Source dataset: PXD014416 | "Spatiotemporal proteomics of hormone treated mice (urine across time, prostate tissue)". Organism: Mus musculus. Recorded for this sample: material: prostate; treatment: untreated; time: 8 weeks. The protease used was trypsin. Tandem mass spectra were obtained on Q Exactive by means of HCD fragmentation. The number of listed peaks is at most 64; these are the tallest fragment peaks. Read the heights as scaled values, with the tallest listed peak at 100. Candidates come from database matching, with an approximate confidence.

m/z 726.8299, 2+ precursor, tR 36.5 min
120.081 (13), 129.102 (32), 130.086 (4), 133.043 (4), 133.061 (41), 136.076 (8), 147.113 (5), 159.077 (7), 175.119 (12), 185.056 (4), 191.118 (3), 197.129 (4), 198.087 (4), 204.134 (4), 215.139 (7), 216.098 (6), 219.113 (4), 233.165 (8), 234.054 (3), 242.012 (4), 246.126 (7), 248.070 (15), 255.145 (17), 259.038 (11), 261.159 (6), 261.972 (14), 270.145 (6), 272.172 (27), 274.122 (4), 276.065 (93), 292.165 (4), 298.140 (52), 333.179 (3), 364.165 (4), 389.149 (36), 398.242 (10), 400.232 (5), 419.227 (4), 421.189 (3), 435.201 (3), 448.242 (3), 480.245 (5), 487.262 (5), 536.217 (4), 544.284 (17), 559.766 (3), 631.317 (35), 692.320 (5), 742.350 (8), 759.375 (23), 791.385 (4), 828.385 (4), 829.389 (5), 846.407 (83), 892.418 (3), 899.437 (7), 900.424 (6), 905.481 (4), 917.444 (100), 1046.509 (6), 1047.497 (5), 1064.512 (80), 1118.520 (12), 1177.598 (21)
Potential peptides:
  DC(+57.02)LFASQSGSQPR: near certain, 99%
Mods: carbamidomethylation on C2; Theoretical neutral mass: 1451.6463 Da; Precursor error: -0.7 ppm; Share of listed intensity explained: 71%; Bond coverage: 11 of 12; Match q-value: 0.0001; Source protein: Alpha-mannosidase 2 (Man2a1, P27046); Precursor neutral mass: 1451.645 Da
Peak assignments:
175.119 → y_1
272.172 → y_2
400.232 → y_3
487.262 → y_4
544.284 → y_5
631.317 → y_6
759.375 → y_7
846.407 → y_8
917.444 → y_9
1064.512 → y_10
1177.598 → y_11
276.065 → b_2
389.149 → b_3
536.217 → b_4
255.145 → y_2-NH3
742.350 → y_7-NH3
899.437 → y_9-H2O
900.424 → y_9-NH3
1046.509 → y_10-H2O
248.070 → a_2
159.077 → int AS
191.118 → int FA-CO
198.087 → int SQ-H2O
216.098 → int SQ
219.113 → int FA
233.165 → int LF-CO
246.126 → int C(+57.02)L-CO
261.159 → int LF
274.122 → int C(+57.02)L
419.227 → int LFAS
421.189 → int C(+57.02)LF
120.081 → immonium F
133.043 → immonium C(cam)